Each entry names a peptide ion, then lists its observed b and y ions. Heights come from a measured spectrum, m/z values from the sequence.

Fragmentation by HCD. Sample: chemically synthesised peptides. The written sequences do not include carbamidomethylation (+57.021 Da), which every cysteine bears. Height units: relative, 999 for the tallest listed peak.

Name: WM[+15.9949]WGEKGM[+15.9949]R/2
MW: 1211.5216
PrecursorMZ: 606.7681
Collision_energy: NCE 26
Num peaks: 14
175.119 63 y(1)
334.122 593 b(2)
379.176 136 y(3)
440.211 336 y(7) 2+
507.271 160 y(4)
513.728 334 y(8) 2+
520.201 79 b(3)
577.223 15 b(4)
636.313 67 y(5)
693.335 318 y(6)
706.265 49 b(5)
879.414 999 y(7)
1026.450 62 y(8)
1038.417 20 b(8)

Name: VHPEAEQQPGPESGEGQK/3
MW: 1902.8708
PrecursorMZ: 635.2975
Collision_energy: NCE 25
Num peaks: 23
147.113 27 y(1)
237.135 88 b(2)
332.158 34 b(6) 2+
396.188 247 b(7) 2+
416.196 173 y(8) 2+
460.217 226 b(8) 2+
463.230 18 b(4)
493.233 999 y(10) 2+
508.743 26 b(9) 2+
518.257 36 y(5)
534.267 69 b(5)
537.254 30 b(10) 2+
557.262 32 y(11) 2+
605.289 79 y(6)
621.291 23 y(12) 2+
663.310 189 b(6)
791.368 200 b(7)
831.384 199 y(8)
834.379 86 y(16) 2+
888.406 117 y(9)
919.427 417 b(8)
985.458 694 y(10)
1073.501 34 b(10)

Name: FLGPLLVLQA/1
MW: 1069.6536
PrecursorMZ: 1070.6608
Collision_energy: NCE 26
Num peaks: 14
218.114 47 y(2)
261.160 20 b(2)
318.181 18 b(3)
331.198 48 y(3)
415.234 31 b(4)
430.266 23 y(4)
528.318 288 b(5)
543.350 55 y(5)
641.402 666 b(6)
740.471 999 b(7)
753.487 106 y(7)
810.508 197 y(8)
853.555 457 b(8)
981.613 270 b(9)

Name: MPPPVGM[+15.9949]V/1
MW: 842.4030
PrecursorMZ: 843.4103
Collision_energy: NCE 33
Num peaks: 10
229.101 179 b(2)
322.143 44 y(3)
326.153 582 b(3)
423.206 40 b(4)
518.264 191 y(5)
522.274 107 b(5)
579.296 77 b(6)
615.317 999 y(6)
712.370 518 y(7)
726.331 40 b(7)

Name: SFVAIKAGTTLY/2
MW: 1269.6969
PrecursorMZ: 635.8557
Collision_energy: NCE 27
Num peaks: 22
182.081 499 y(1)
235.108 914 b(2)
295.165 207 y(2)
334.176 530 b(3)
396.213 26 y(3)
405.213 392 b(4)
433.753 12 y(8) 2+
488.777 43 b(10) 2+
518.297 186 b(5)
518.805 60 y(10) 2+
545.319 17 b(11) 2+
592.340 25 y(11) 2+
625.319 46 y(6)
717.429 53 b(7)
753.414 503 y(7)
774.451 40 b(8)
866.498 496 y(8)
875.499 62 b(9)
937.535 999 y(9)
976.546 404 b(10)
1036.604 572 y(10)
1089.630 155 b(11)

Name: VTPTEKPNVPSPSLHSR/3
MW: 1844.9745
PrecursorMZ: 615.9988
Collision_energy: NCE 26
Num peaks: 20
201.123 249 b(2)
262.151 6 y(2)
348.693 107 y(6) 2+
392.209 18 y(7) 2+
399.210 8 y(3)
434.232 7 b(8) 2+
440.735 245 y(8) 2+
595.817 24 y(11) 2+
599.326 7 y(5)
659.865 37 y(12) 2+
696.379 133 y(6)
724.386 37 y(13) 2+
724.393 37 b(14) 2+
774.910 65 y(14) 2+
783.411 50 y(7)
823.436 999 y(15) 2+
873.960 27 y(16) 2+
880.464 229 y(8)
966.525 43 b(9)
1190.628 66 y(11)

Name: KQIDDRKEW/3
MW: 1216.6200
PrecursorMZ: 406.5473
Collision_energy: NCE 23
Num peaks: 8
205.097 179 y(1)
309.672 405 y(4) 2+
367.185 999 y(5) 2+
481.241 480 y(7) 2+
485.272 378 b(4)
507.272 311 b(8) 2+
545.270 597 y(8) 2+
848.390 96 y(6)

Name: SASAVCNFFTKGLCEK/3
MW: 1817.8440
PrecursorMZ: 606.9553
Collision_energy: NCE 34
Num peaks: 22
147.113 679 y(1)
159.076 999 b(2)
246.108 177 b(3)
276.155 100 y(2)
317.146 67 b(4)
416.214 34 b(5)
436.186 315 y(3)
549.270 73 y(4)
565.289 35 y(9) 2+
606.292 553 y(5)
622.311 125 y(10) 2+
692.340 43 b(13) 2+
702.326 824 y(11) 2+
734.387 212 y(6)
751.860 390 y(12) 2+
787.379 115 y(13) 2+
830.895 208 y(14) 2+
835.434 337 y(7)
982.503 387 y(8)
1129.571 181 y(9)
1243.614 183 y(10)
1403.645 121 y(11)

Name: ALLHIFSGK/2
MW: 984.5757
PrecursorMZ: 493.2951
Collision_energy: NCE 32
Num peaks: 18
147.113 165 y(1)
185.128 672 b(2)
204.134 212 y(2)
291.166 303 y(3)
298.213 41 b(3)
344.692 999 y(6) 2+
401.235 725 y(7) 2+
435.271 332 b(4)
438.235 722 y(4)
457.777 189 y(8) 2+
548.355 184 b(5)
551.319 763 y(5)
688.378 961 y(6)
695.424 69 b(6)
782.456 31 b(7)
801.462 663 y(7)
839.477 35 b(8)
914.546 31 y(8)

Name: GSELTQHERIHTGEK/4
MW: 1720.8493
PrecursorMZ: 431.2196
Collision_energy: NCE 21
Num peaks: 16
145.061 210 b(2)
147.113 24 y(1)
274.103 45 b(3)
369.528 15 y(9) 3+
377.180 7 b(7) 2+
412.214 39 y(10) 3+
434.225 23 y(4)
445.897 321 y(11) 3+
483.592 792 y(12) 3+
485.259 15 y(8) 2+
525.922 43 b(14) 3+
526.606 999 y(13) 3+
553.789 76 y(9) 2+
555.617 51 y(14) 3+
617.818 38 y(10) 2+
668.342 167 y(11) 2+

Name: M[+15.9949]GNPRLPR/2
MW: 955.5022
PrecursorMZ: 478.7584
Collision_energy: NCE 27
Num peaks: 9
175.119 999 y(1)
205.064 417 b(2)
272.172 502 y(2)
319.107 302 b(3)
319.708 296 y(5) 2+
385.256 187 y(3)
572.261 303 b(5)
685.345 377 b(6)
782.398 288 b(7)

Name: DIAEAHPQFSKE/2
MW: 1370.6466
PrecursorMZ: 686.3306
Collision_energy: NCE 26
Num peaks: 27
148.060 68 y(1)
229.118 413 b(2)
276.155 246 y(2)
300.155 250 b(3)
363.187 219 y(3)
429.198 210 b(4)
436.717 38 y(7) 2+
472.235 96 y(8) 2+
500.235 145 b(5)
510.256 146 y(4)
536.757 141 y(9) 2+
548.757 26 b(10) 2+
572.275 772 y(10) 2+
612.804 94 b(11) 2+
628.817 212 y(11) 2+
637.294 547 b(6)
638.314 125 y(5)
734.347 21 b(7)
735.367 999 y(6)
862.405 165 b(8)
872.426 327 y(7)
943.463 268 y(8)
1009.474 260 b(9)
1072.506 184 y(9)
1096.506 299 b(10)
1143.543 345 y(10)
1224.601 30 b(11)

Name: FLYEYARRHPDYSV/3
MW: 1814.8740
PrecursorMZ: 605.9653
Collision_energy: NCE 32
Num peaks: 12
118.086 40 y(1)
205.118 24 y(2)
261.160 65 b(2)
580.261 18 y(5)
632.315 62 y(10) 2+
696.836 94 y(11) 2+
716.329 11 b(5)
724.857 111 b(11) 2+
778.368 999 y(12) 2+
806.389 12 b(12) 2+
834.910 233 y(13) 2+
849.905 22 b(13) 2+

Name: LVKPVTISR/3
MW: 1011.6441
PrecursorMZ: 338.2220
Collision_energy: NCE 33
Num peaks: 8
175.119 660 y(1)
213.160 48 b(2)
262.151 464 y(2)
336.706 144 y(6) 2+
375.235 352 y(3)
476.283 512 y(4)
575.351 190 y(5)
672.404 999 y(6)